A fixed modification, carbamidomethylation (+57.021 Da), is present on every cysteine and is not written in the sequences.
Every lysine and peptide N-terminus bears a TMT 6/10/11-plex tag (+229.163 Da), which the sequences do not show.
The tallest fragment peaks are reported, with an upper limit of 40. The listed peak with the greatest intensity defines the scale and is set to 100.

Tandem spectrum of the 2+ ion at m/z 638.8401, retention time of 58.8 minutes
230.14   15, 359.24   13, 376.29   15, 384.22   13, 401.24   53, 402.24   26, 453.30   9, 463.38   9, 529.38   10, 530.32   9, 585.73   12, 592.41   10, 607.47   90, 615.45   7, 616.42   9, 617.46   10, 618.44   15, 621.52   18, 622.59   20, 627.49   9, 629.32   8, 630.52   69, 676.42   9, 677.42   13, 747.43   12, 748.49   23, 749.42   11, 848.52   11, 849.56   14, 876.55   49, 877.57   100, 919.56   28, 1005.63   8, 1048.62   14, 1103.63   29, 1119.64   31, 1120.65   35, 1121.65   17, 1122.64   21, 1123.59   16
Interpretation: EGLFAEPER, 99%
Modifications: only the fixed ones
Formula: C54[13C]4H90N13[15N]O18
Theoretical neutral mass: 1275.6662 Da
Error: -0.4 ppm
Matched intensity: 24%
Bonds covered: 5 of 8
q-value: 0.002
From protein: WASP homolog-associated protein with actin, membranes and microtubules (WHAMM, Q8TF30)
Location: 17-25
Measured neutral mass: 1275.666 Da
Interpreted peaks: [(401.24, "y3"), (530.32, "y4"), (748.49, "y6"), (359.24, "b1"), (529.38, "b3"), (676.42, "b4"), (747.43, "b5"), (876.55, "b6"), (384.22, "y3-17"), (848.52, "a6"), (749.42, "y6 isotope")]

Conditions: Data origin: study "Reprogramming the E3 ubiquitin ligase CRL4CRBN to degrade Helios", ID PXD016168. Species: Homo sapiens. Digestion enzyme: trypsin. The fragmentation method was CID, and the measurements were made on Orbitrap Fusion Lumos. The fragment scans are low resolution (about ±0.5 m/z).